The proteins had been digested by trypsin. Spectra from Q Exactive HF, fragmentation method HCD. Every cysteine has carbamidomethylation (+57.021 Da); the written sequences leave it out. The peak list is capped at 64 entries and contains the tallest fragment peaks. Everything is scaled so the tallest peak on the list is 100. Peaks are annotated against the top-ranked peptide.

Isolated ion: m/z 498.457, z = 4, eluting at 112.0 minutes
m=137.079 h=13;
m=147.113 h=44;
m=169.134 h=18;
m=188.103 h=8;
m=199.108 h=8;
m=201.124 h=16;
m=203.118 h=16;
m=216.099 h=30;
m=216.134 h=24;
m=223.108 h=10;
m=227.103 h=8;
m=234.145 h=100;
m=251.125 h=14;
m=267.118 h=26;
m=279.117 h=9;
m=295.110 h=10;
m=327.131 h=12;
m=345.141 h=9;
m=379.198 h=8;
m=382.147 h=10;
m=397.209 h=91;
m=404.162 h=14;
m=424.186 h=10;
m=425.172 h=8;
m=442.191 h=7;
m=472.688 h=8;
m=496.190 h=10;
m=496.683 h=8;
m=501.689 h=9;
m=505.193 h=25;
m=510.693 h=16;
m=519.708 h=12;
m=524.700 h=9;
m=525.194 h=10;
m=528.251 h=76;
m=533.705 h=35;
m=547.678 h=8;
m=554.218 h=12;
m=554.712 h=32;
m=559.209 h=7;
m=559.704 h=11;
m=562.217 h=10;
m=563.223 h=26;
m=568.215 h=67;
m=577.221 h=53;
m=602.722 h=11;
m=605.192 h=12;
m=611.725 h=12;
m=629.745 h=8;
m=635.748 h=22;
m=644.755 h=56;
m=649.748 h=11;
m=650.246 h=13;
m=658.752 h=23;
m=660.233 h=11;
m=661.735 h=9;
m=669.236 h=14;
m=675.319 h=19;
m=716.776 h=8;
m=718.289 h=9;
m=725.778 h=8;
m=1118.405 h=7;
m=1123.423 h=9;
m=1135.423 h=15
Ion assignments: -
Suggested sequence: unassigned
Measured neutral mass: 1989.799 Da